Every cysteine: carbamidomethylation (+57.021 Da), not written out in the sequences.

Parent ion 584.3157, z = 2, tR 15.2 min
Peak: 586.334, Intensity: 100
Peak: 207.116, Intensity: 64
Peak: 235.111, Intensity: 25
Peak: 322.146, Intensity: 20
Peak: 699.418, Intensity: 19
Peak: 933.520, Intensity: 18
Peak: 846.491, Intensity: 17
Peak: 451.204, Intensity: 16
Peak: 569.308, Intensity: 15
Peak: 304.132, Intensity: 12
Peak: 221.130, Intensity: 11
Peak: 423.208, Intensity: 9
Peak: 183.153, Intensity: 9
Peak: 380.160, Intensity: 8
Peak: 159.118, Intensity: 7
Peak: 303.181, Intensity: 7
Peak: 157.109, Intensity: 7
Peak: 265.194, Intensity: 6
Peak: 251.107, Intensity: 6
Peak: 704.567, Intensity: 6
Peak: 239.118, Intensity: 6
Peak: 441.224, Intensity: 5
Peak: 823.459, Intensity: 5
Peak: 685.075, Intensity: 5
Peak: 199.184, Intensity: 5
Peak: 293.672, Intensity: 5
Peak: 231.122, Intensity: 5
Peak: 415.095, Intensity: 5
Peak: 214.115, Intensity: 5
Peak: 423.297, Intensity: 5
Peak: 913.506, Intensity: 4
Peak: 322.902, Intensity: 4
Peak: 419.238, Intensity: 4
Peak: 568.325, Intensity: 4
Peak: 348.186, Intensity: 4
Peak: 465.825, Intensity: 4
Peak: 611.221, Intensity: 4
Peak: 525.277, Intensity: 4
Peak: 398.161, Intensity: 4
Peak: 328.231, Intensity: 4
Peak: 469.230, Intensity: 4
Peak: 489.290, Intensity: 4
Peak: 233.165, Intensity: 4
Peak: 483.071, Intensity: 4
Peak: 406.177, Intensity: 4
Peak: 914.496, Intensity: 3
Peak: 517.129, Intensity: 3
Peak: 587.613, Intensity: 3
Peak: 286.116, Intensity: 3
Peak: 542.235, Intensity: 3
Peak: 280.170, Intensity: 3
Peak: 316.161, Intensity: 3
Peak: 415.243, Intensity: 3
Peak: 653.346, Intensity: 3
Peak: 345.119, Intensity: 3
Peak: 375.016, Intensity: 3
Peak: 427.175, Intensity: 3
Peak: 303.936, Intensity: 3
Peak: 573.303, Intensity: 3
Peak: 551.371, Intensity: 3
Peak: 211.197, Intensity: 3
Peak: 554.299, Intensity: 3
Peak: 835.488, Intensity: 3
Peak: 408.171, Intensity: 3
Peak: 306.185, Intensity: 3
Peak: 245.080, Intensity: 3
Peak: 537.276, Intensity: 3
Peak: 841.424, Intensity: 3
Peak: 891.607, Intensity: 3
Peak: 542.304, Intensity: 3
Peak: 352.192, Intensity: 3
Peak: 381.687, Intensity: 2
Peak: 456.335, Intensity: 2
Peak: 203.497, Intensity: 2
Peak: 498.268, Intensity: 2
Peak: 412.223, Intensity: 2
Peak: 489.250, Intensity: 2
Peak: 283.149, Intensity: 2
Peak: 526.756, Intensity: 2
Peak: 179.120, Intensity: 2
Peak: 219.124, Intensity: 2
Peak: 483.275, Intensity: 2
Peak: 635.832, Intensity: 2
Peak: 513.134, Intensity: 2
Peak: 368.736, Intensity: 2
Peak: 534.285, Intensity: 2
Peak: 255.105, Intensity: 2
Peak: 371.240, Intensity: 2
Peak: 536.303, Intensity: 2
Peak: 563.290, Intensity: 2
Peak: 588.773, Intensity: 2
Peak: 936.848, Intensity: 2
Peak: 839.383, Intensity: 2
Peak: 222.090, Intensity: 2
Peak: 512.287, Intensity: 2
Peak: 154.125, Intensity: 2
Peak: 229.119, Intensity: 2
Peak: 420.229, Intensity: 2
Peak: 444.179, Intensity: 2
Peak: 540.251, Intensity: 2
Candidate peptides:
1) AYSFIPTVNR, 0.90
Molecular formula: C54H82N14O15 | Theoretical neutral mass: 1166.6084 Da | Explained intensity: 53% | Bond coverage: 5 of 9 | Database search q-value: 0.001 | Neutral mass: 1166.617 Da
Interpreted peaks: 586.334 is y(5) | 207.116 is a(2) | 235.111 is b(2) | 322.146 is b(3) | 699.418 is y(6) | 933.520 is y(8) | 846.491 is y(7) | 451.204 is b(4)-H2O | 569.308 is y(5)-NH3 | 304.132 is b(3)-H2O | 157.109 is y(1)-H2O | 293.672 is y(5)(2+) | 568.325 is y(5)-H2O | 489.290 is y(4) | 415.243 is y(7)-NH3(2+) | 412.223 is int. PTVN

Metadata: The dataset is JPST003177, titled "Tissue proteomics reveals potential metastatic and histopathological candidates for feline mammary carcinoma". The proteins were cleaved with trypsin.